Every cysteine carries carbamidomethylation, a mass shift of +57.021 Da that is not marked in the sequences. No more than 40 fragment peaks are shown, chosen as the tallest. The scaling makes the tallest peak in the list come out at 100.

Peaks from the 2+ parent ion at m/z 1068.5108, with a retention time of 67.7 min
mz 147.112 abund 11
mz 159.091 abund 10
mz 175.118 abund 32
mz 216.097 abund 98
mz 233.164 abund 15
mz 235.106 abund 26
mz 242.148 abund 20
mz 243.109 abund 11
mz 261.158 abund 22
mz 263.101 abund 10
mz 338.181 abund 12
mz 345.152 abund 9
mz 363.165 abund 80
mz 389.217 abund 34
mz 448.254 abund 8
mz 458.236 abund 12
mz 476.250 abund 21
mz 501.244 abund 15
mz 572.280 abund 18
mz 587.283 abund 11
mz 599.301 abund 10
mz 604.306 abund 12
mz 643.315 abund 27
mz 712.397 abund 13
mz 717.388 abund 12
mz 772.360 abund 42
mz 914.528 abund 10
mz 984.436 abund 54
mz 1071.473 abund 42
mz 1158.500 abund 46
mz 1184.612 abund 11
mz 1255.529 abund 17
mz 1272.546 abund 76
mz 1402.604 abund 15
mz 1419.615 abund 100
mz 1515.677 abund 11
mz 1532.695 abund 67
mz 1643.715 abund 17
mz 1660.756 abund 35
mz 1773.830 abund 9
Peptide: SQFLQLFNSSPDEAAYYR, confident, 99%
Modified residues: none | Calculated monoisotopic mass: 2134.9960 Da | Intensity explained: 89% | Cleavages seen: 15 of 17 | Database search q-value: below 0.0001 | Taxon: Phaeodactylum tricornutum | Measured neutral mass: 2135.007 Da
Assigned peaks:
m/z 175.118: y(1)
m/z 216.097: b(2)
m/z 233.164: internal-FL-CO
m/z 235.106: internal-AY
m/z 242.148: internal-LQ
m/z 261.158: internal-FL
m/z 338.181: y(2)
m/z 345.152: b(3)-H2O
m/z 363.165: b(3)
m/z 389.217: internal-QFL
m/z 448.254: a(4)
m/z 458.236: b(4)-H2O
m/z 476.250: b(4)
m/z 501.244: y(3)
m/z 572.280: y(4)
m/z 587.283: b(5)-NH3
m/z 604.306: b(5)
m/z 643.315: y(5)
m/z 717.388: b(6)
m/z 772.360: y(6)
m/z 984.436: y(8)
m/z 1071.473: y(9)
m/z 1158.500: y(10)
m/z 1272.546: y(11)
m/z 1419.615: y(12)
m/z 1515.677: y(13)-NH3
m/z 1532.695: y(13)
m/z 1643.715: y(14)-NH3
m/z 1660.756: y(14)
m/z 1773.830: y(15)

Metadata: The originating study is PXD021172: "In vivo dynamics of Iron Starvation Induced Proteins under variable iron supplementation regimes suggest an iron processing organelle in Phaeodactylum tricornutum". Taxon: Phaeodactylum tricornutum. Conditions of this sample: material: cells. The enzyme used for digestion was trypsin. Measurements were performed with Q Exactive Plus as the instrument.